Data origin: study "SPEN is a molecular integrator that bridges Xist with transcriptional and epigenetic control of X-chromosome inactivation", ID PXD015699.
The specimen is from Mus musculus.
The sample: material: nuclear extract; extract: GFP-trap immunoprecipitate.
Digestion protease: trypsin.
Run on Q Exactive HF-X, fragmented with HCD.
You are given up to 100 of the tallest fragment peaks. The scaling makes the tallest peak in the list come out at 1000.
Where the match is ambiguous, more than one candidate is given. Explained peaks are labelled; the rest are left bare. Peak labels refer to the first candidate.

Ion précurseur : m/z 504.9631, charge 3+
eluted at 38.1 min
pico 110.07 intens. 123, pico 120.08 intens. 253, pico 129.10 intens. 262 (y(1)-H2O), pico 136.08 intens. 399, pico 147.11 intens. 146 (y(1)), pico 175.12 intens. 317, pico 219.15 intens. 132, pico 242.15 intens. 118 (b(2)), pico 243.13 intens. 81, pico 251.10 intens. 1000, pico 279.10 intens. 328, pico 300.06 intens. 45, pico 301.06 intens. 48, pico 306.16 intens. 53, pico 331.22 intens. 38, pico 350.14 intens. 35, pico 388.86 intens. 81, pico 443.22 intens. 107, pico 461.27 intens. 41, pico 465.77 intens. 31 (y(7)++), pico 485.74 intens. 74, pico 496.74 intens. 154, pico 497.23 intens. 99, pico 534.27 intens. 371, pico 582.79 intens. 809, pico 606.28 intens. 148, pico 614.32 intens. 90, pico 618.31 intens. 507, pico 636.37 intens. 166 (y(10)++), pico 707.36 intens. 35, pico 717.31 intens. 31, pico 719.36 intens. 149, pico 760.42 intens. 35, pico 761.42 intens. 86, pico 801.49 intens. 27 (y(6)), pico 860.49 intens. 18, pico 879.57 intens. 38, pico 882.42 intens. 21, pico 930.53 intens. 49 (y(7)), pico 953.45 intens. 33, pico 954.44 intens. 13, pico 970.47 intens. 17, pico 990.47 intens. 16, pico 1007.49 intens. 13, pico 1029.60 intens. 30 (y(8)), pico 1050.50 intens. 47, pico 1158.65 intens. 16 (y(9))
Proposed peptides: {"LQLEVEEQLKRK": 0.90}
PTMs: none | Elemental formula: C66H117N19O21 | Precursor error: +0.2 ppm | Intensity explained: 13% | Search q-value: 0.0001 | Observed mass: 1511.867 Da